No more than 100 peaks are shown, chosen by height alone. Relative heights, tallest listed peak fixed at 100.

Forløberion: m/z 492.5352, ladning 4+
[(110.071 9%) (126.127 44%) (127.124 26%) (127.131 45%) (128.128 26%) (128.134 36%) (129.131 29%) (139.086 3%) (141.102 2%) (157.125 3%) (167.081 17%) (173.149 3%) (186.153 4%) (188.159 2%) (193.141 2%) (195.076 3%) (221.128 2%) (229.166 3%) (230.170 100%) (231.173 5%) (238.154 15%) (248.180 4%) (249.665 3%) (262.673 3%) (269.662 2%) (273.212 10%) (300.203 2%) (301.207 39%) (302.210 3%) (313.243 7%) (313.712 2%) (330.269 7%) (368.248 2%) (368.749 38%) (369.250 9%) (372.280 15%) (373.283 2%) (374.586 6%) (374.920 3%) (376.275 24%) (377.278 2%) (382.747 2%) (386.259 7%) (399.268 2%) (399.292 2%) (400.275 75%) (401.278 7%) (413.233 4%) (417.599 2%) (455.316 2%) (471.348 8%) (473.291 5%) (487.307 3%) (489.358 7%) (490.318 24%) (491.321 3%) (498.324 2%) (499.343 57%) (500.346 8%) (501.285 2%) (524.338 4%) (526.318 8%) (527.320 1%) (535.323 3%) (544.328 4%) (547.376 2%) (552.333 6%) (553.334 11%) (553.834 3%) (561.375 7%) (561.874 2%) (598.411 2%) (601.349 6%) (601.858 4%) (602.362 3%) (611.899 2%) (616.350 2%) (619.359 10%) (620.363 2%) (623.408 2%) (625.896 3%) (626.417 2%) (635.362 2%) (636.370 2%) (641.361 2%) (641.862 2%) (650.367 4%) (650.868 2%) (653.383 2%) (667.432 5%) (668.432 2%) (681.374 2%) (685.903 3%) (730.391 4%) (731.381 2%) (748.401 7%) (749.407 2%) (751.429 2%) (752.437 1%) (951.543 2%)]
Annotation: y1 +K(+229.16) (376.275), y2 +N (490.318), y3 +E (619.359), y4 +E (748.401), y5(2+) +K(+229.16) (553.334), y6(2+) +P (601.858), b1 +(+229.16)-A (301.207), b2 +V (400.275), b3 +V (499.343), b4 +V (598.411), y2-NH3 (473.291), y3-H2O (601.349), y4-H2O (730.391), y4-NH3 (731.381), y5-H2O(2+) (544.328), y8-H3PO4(2+) (685.903), b5-H3PO4 (667.432), b7-H3PO4(2+) (561.375), b8-H3PO4(2+) (625.896), a1 (273.212), a2 (372.280), a3 (471.348), internal PK(+229.16) (455.316), internal K(+229.16)E (487.307), internal K(+229.16)EE (616.350), cleaved tag (230.170), reporter ion (126.127), reporter ion (127.124), reporter ion (127.131), reporter ion (128.128), reporter ion (128.134), reporter ion (129.131), cleaved tag iso1 (231.173), b1 iso1 (302.210), a2 iso1 (373.283), y1 iso1 (377.278), b2 iso1 (401.278), y2 iso1 (491.321), b3 iso1 (500.346), y5(2+) iso1 (553.834), b7-H3PO4(2+) iso1 (561.874), y6(2+) iso1 (602.362), y3 iso1 (620.363), b5-H3PO4 iso1 (668.432), y4 iso1 (749.407)
ID: (+229.16)-AVVVS(+79.97)PK(+229.16)EENK(+229.16)
ID confidence: 0.99
Chemical formula: C76[13C]12H151N17[15N]3O27P | Monoisotopic mass: 1966.1109 Da | Cleavages seen: 10 of 10 | Protein: Cyclin-K (CCNK, O75909) | Protein positions: 336-346 | Protein's organism: Homo sapiens | Observed mass: 1966.112 Da

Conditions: The sample analysed here came from Homo sapiens. Sample details: strain: HuCCT1; material: biliary tract cancer cells; extract: IMAC phosphopeptide enrichment. The protein sample was treated with trypsin for digestion. MS/MS acquired on Q Exactive.